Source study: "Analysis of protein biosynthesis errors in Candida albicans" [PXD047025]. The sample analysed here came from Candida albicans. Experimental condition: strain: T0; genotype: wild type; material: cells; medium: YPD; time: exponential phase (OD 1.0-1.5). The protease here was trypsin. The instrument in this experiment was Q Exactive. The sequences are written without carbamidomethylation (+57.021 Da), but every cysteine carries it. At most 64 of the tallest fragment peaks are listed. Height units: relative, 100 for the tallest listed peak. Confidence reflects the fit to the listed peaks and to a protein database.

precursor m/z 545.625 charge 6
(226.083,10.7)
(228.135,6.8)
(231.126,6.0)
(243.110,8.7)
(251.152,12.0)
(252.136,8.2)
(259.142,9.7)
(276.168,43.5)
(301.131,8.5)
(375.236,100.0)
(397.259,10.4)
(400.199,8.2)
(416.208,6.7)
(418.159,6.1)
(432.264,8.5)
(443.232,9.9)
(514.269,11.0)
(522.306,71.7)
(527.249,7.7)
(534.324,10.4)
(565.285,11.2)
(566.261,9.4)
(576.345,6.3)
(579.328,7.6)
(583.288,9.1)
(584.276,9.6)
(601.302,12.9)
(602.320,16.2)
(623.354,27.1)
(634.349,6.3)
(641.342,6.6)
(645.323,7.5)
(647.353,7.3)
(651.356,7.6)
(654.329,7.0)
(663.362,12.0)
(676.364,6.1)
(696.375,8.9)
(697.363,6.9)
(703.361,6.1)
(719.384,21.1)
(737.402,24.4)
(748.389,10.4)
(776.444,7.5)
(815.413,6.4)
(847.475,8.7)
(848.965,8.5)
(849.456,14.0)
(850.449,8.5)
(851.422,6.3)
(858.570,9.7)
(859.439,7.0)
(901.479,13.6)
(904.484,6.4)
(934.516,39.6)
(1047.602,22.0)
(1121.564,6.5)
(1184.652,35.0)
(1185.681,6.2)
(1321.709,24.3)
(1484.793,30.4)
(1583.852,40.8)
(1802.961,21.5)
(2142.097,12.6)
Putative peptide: TVQNASISLITDSNQIVYHHLSAIEHHLK, 99%
Monoisotopic mass: 3267.7000 Da | Bond coverage: 16 of 28 | Measured neutral mass: 3267.706 Da
Annotated peaks: y3 at 397.26 | int(VYH) at 400.20 | int(TDSN) at 418.16 | b4 at 443.23 | b5 at 514.27 | y4 at 534.32 | b6-H2O at 583.29 | b6-NH3 at 584.28 | b6 at 601.30 | y5 at 663.36 | b7-H2O at 696.38 | b7-NH3 at 697.36 | y6 at 776.44 | y7 at 847.48 | y14++ at 848.97 | y15-NH3++ at 904.48 | y8 at 934.52 | y9 at 1047.60 | y19++ at 1121.56 | y10 at 1184.65 | y11 at 1321.71 | y12 at 1484.79 | y13 at 1583.85